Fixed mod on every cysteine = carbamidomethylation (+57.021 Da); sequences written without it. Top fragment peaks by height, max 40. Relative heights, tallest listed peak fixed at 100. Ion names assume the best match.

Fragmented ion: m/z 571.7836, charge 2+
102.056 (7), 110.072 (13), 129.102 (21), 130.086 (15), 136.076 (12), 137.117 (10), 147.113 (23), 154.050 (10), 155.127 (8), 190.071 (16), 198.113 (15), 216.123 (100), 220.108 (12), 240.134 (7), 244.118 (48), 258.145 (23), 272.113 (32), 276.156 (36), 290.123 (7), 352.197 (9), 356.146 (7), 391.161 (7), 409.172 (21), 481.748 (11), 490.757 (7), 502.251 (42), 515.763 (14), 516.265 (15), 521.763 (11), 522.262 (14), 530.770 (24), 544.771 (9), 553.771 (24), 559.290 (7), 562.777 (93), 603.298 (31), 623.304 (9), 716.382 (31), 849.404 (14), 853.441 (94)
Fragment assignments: 147.113 y1, 276.156 y2, 502.251 y4, 603.298 y5, 716.382 y6, 853.441 y7, 129.102 y1-H2O, 130.086 y1-NH3, 258.145 y2-H2O, 562.777 p-H2O++, 352.197 int(HLT), 356.146 int(PEE), 102.056 immonium E, 110.072 immonium H
Shortlist: {"[Carbamyl]-M[Oxidation]VHLTPEEK": 0.90}
Observed mass: 1141.553 Da

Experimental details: Sample from Homo sapiens. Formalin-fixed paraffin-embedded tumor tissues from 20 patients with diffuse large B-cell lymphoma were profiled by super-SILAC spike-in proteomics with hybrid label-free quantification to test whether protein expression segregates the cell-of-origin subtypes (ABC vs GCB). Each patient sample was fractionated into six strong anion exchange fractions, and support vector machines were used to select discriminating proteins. Peptides were generated by digestion with trypsin. Dissociation method: HCD.